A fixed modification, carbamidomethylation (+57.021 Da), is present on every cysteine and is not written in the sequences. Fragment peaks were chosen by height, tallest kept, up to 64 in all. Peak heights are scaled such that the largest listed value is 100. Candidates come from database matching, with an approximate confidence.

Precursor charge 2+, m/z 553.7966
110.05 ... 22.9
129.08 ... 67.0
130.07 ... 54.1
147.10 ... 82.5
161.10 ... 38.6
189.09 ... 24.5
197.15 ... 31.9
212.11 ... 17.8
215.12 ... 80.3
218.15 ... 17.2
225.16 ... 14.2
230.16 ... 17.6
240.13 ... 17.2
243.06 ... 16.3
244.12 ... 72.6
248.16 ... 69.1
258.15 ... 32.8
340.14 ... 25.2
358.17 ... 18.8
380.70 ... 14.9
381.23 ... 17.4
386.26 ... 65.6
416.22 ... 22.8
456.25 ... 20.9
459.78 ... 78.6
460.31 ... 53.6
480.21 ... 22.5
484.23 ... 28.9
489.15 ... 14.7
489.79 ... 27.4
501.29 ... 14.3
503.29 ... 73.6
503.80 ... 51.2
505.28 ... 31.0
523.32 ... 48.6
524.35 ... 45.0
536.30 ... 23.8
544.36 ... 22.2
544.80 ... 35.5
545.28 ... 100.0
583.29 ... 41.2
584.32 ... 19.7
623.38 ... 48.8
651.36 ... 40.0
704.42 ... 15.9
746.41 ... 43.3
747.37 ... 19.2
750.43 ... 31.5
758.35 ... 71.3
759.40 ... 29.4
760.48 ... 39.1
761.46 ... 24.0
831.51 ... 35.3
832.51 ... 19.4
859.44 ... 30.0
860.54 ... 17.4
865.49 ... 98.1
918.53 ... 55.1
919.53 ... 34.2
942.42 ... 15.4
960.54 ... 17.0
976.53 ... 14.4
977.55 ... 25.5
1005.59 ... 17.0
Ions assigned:
y1	147.10
y4	524.35
y5	623.38
y6	760.48
y6^2	380.70
y7	831.51
y7^2	416.22
y8	918.53
y8^2	459.78
y9	1005.59
y9^2	503.29
b2	189.09
b5	484.23
b6	583.29
b7	746.41
b8	859.44
b9	960.54
y1-H2O	129.08
y2-H2O	230.16
b3-H2O	258.15
b9-H2O	942.42
a2	161.10
a5	456.25
y2 or a3	248.16
prec-H2O^2	544.80
H immonium	110.05
b6 iso1	584.32
b7 iso1	747.37
y6 iso1	761.46
y7 iso1	832.51
b8 iso1	860.54
y8 iso1	919.53
Rank 1: TSSAHVYITK
Conf.: very high, 99%
Modifications: none
Formula: C49H79N13O16
Explained intensity: 49%
Backbone bonds with an ion: 9 of 9

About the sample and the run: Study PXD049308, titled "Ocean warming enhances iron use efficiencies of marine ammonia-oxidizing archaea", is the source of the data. The sample derives from Nitrosopumilus maritimus SCM1. Experimental condition: strain: SCM1; material: whole cells; medium: trace metal clean medium with 1 mM ammonia. Digest: trypsin. These spectra were measured on Orbitrap Fusion. MS2 resolution: low (0.5 m/z tolerance).